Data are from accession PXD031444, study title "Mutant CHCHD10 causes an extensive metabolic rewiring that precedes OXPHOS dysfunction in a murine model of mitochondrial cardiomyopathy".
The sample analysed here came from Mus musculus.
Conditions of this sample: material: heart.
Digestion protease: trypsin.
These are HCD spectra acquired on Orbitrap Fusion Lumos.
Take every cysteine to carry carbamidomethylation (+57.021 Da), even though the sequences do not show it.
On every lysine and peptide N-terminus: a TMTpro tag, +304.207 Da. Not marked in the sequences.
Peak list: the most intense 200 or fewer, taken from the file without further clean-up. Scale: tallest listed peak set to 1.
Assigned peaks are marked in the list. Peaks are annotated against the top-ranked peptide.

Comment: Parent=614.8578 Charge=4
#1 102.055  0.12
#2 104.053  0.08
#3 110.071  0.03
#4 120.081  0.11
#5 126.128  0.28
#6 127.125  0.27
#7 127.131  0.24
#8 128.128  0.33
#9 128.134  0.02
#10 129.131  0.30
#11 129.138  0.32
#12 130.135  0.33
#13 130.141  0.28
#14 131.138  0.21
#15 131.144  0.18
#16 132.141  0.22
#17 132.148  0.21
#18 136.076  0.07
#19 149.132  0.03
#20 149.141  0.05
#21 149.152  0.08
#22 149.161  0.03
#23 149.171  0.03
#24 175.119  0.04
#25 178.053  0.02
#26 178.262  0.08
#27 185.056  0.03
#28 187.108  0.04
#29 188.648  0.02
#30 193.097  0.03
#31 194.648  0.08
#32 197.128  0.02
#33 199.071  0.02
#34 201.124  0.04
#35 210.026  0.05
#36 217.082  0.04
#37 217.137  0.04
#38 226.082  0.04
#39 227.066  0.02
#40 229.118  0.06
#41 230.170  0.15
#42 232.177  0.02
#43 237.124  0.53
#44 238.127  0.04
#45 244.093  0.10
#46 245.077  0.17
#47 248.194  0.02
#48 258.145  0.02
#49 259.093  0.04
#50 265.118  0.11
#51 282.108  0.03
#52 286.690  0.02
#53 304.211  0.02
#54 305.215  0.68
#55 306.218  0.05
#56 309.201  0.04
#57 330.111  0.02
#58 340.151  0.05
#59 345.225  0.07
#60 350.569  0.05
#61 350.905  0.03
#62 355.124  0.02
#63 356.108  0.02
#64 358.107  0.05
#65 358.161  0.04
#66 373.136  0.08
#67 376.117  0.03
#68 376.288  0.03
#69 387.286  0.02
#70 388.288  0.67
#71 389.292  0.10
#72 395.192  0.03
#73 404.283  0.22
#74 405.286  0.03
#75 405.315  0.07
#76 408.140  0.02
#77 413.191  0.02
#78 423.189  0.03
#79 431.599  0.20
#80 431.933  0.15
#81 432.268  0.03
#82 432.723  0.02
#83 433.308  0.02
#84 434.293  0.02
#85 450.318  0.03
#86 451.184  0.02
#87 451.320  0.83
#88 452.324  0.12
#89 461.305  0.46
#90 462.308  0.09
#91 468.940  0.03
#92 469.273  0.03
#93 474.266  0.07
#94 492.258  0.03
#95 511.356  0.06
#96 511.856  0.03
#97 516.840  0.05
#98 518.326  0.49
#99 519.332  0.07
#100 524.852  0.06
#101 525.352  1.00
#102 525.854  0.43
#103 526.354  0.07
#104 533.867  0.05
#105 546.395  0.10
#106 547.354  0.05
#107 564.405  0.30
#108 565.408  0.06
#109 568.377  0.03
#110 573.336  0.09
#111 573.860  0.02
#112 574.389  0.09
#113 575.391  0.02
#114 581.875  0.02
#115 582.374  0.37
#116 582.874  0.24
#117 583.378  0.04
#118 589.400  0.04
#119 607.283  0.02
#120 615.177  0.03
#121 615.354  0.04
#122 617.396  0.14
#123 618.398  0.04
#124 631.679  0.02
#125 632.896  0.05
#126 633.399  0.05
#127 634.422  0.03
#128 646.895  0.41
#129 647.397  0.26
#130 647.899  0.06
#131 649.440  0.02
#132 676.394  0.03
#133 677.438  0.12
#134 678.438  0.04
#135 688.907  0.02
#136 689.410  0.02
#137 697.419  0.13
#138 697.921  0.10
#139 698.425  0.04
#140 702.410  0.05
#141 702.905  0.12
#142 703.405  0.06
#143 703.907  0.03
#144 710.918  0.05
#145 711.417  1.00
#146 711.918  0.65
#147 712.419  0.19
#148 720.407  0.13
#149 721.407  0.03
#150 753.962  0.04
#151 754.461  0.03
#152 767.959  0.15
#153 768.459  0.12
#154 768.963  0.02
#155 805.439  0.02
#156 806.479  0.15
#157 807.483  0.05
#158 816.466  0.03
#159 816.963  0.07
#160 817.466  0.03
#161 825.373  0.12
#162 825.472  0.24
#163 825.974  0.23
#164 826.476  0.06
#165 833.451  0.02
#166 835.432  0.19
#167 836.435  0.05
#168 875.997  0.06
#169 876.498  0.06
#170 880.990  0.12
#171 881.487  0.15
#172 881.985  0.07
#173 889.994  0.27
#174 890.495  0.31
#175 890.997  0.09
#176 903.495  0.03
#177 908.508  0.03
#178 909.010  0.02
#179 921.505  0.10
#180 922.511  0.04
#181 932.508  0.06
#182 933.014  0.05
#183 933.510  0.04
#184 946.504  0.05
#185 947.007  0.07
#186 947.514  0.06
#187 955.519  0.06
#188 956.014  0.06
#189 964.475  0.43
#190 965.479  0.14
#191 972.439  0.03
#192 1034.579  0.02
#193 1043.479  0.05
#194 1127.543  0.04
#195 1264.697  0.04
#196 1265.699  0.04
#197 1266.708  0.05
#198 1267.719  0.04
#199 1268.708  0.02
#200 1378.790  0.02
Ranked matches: no peptide assigned